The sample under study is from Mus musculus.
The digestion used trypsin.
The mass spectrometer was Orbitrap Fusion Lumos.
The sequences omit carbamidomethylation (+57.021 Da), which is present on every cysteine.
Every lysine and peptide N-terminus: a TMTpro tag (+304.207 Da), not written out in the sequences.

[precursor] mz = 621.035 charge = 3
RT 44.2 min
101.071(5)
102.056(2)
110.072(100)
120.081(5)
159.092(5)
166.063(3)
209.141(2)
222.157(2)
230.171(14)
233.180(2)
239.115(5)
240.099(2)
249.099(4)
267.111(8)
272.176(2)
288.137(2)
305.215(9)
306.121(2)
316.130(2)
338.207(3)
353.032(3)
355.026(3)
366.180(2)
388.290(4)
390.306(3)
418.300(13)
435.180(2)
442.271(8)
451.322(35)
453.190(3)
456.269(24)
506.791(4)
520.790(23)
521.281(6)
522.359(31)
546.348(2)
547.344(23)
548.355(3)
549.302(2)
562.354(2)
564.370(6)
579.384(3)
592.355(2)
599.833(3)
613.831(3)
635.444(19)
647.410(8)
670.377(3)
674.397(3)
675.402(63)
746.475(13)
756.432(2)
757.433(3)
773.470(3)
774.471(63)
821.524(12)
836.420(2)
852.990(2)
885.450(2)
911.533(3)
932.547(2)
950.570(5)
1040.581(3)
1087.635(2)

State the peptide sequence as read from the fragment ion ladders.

At charge 3+, a precursor m/z of 621.035 gives a neutral mass of 1860.083 Da.

y ladder as read from the C-terminus, with water plus a proton (19.018) as the base:
y1 451.322: +432.304 = K(+304.21)
y2 522.359: +71.037 = A
y3 635.444: +113.085 = L/I
y4 821.524: +186.080 = W
y5 950.570: +129.046 = E
y6 1087.635: +137.065 = H
Delta mass, final y ion to intact peptide (MH+): 773.46 = residues not identified by this step

The b series is read from the N-terminus and starts from a proton (1.007):
b1 418.300: +417.293 = L/I with the terminal +304.21
b2 547.344: +129.044 = E
b3 675.402: +128.058 = Q
b4 774.471: +99.069 = V
b5 911.533: +137.062 = H
b6 1040.581: +129.048 = E

Sequence matched: LEQVHEWLAK (theoretical mass 1860.075 Da). Telling L from I takes more than these masses.

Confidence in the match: almost certain
Peak assignments: 101.071 [immonium Q]; 102.056 [immonium E]; 110.072 [immonium H]; 159.092 [immonium W]; 239.115 [int(HE-CO)]; 249.099 [int(HE-H2O)]; 267.111 [int(HE)]; 288.137 [int(EW-CO)]; 305.215 [tag ion]; 316.130 [int(EW)]; 366.180 [int(VHE)]; 390.306 [a1]; 418.300 [b1]; 435.180 [int(HEW-H2O)]; 451.322 [y1]; 453.190 [int(HEW)]; 456.269 [b5^2+]; 520.790 [b6^2+]; 522.359 [y2]; 547.344 [b2]; 613.831 [b7^2+]; 635.444 [y3]; 647.410 [a3]; 670.377 [b8^2+]; 675.402 [b3]; 746.475 [a4]; 774.471 [b4]; 821.524 [y4]; 911.533 [b5]; 950.570 [y5]; 1040.581 [b6]; 1087.635 [y6]